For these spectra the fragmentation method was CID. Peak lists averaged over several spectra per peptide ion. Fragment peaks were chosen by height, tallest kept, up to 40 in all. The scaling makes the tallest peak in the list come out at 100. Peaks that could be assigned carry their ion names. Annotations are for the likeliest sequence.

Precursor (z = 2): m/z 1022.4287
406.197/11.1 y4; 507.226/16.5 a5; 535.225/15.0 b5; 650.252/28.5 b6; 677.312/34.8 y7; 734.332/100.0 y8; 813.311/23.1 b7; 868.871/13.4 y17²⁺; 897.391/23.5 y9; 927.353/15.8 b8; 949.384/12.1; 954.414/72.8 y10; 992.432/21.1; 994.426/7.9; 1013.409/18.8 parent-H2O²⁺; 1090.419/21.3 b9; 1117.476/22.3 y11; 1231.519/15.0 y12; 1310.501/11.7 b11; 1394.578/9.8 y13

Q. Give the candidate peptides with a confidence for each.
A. FC[Carbamidomethyl]GGLDYNYGYGPSSGSSR
Conf.: 0.99